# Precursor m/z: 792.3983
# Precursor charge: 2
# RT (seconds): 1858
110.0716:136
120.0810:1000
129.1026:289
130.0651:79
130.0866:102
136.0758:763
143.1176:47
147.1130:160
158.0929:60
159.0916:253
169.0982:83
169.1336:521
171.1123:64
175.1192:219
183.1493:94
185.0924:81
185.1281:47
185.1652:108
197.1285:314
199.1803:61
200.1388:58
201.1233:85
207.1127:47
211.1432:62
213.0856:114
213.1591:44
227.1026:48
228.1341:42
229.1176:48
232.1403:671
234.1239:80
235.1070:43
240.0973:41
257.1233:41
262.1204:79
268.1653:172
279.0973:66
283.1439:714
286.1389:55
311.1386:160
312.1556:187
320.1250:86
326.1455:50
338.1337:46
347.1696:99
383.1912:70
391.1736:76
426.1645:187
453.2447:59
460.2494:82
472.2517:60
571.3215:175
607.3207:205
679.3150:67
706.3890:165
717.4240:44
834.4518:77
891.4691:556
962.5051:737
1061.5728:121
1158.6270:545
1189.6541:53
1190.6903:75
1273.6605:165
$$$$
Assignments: y1 (175.12), y2 (232.14), y3 (347.17), y4 (460.25), y5 (607.32), y6 (706.39), y7 (834.45), y8 (891.47), y9 (962.51), y10 (1061.57), y11 (1158.63), y12 (1273.66), b2 (311.14), b3 (426.16), y1-NH3 (158.09), a2 (283.14), int. VA-CO (143.12), int. PV-CO (169.13), int. VA (171.11), int. DP-CO (185.09), int. PV (197.13), int. QV-CO (200.14), int. LD-CO (201.12), int. DP (213.09), int. QV (228.13), int. LD (229.12), int. AGQ (257.12), int. PVA (268.17), int. YD (279.10), int. LDG (286.14), int. DPV (312.16), int. DPVA (383.19), int. PVAGQ (453.24), Imm-F (120.08), Imm-Y (136.08)
What it could be:
* FYDPVAGQVFLDGR, very high
Elemental formula: C74H106N18O21
Precursor mass error: +2.6 ppm
Residues the ladder does not order: F1-Y2

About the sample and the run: enzyme=trypsin. Tandem mass spectra were obtained on Q Exactive.